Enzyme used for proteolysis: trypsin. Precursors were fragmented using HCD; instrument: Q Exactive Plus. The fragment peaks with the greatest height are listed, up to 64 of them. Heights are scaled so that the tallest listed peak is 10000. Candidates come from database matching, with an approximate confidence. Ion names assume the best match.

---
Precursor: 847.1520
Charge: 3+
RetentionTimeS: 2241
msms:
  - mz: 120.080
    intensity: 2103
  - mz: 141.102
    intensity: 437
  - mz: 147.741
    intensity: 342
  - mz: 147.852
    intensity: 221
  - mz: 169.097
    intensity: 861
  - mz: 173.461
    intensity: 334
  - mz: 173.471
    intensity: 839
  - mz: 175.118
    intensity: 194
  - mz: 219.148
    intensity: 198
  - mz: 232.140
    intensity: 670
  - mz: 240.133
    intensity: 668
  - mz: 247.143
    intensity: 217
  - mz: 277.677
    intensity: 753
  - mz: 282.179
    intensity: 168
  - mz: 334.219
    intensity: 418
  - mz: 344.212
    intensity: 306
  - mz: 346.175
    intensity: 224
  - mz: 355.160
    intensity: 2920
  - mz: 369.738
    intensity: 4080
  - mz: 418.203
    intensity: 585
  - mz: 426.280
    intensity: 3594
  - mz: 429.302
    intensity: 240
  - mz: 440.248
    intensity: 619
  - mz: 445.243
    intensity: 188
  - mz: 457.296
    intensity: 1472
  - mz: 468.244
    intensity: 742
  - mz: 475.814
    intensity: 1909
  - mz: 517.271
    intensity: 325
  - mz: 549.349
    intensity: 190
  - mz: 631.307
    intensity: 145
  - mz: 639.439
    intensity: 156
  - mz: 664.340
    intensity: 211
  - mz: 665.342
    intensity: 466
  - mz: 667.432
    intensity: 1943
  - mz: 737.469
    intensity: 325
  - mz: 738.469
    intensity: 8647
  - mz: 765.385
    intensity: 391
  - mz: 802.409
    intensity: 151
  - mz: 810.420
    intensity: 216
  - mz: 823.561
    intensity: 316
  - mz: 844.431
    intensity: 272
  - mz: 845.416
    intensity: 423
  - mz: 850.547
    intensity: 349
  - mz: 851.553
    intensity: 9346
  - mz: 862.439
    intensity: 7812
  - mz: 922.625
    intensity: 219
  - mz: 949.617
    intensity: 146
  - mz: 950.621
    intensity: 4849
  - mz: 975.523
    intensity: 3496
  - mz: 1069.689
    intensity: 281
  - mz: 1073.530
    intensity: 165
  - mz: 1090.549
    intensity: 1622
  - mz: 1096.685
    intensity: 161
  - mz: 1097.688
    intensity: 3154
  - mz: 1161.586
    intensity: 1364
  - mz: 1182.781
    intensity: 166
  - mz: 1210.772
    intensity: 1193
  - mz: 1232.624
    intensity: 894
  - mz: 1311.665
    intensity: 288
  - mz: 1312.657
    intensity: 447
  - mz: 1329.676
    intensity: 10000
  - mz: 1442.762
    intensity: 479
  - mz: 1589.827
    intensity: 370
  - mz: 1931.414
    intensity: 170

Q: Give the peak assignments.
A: 175.118 (y(1) +R), 232.140 (y(2) +G), 418.203 (y(4) +GE), 517.271 (y(5) +V), 664.340 (y(6) +F), 765.385 (y(7) +T), 862.439 (y(8) +P), 975.523 (y(9) +I), 1090.549 (y(10) +D), 1161.586 (y(11) +A), 1232.624 (y(12) +A), 1329.676 (y(13) +P), 665.342 (y(13) 2+), 1442.762 (y(14) +L), 1589.827 (y(15) +F), 344.212 (b(1) +(tmt)-N), 457.296 (b(2) +L), 667.432 (b(4) +PI), 738.469 (b(5) +A), 851.553 (b(6) +L), 950.621 (b(7) +V), 1097.688 (b(8) +F), 1210.772 (b(9) +L), 844.431 (y(8)-H2O), 845.416 (y(8)-NH3), 1073.530 (y(10)-NH3), 1311.665 (y(13)-H2O), 1312.657 (y(13)-NH3), 429.302 (a(2)), 639.439 (a(4)), 823.561 (a(6)), 922.625 (a(7)), 1069.689 (a(8)), 1182.781 (a(9)), 141.102 (int PA-CO), 169.097 (int PA), 219.148 (int VF-CO), 240.133 (int PAA), 247.143 (int VF), 282.179 (int PIA), 346.175 (int PTF), 355.160 (int PAAD), 445.243 (int PTFV), 468.244 (int PAADI), 631.307 (int PTFVGE), 120.080 (Imm-F)

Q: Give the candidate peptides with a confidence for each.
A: (tmt)-NLPIALVFLPAADIPTFVGEGR
ID confidence: 0.99
Runners-up: none found

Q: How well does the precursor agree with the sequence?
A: We calculate m/z 847.1544, so the error is -2.8 ppm.

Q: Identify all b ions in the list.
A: b1, b2, b4, b5, b6, b7, b8 and b9.

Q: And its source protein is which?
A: ATP phosphoribosyltransferase (CTHT_0059680, G0SET9, Chaetomium thermophilum), residues 53 to 74.